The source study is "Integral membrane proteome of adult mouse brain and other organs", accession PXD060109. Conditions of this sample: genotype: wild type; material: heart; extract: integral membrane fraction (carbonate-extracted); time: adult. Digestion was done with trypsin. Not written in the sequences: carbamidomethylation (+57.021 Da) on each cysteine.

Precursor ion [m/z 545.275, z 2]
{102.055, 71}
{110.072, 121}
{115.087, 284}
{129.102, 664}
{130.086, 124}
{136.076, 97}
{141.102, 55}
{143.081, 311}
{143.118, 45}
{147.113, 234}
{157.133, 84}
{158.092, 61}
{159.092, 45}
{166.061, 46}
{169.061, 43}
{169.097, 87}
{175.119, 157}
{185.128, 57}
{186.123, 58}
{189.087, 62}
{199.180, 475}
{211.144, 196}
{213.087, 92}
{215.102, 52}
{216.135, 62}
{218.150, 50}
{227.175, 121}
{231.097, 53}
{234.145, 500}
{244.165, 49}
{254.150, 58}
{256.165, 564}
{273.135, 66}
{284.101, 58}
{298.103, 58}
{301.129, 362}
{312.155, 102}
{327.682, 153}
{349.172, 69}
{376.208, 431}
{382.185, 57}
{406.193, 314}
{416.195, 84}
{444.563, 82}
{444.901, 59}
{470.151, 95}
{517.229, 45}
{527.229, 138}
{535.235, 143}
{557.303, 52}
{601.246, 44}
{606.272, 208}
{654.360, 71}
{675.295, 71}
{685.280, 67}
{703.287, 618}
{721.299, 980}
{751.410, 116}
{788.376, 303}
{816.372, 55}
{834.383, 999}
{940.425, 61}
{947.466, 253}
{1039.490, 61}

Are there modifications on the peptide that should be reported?
Affirmative: formylation on S5.

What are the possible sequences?
AAIIS(+27.99)AEGDSK
ID confidence: 90%
Other candidates: none

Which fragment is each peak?
102.055 is immonium E; 115.087 is a2; 129.102 is y1-H2O; 130.086 is y1-NH3; 143.081 is b2; 147.113 is y1; 157.133 is int. AI-CO; 185.128 is int. AI; 199.180 is int. II-CO; 216.135 is y2-H2O; 227.175 is int. II; 234.145 is y2; 256.165 is b3; 349.172 is y3; 406.193 is y4; 517.229 is y5-H2O; 535.235 is y5; 606.272 is y6; 703.287 is y7-H2O; 721.299 is y7; 816.372 is y8-H2O; 834.383 is y8; 947.466 is y9

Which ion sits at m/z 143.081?
The peak at m/z 143.081 is the ion b2, which here means the first 2 residues (AA), charge 1+.

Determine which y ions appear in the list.
y1, y2, y3, y4, y5, y6, y7, y8 and y9.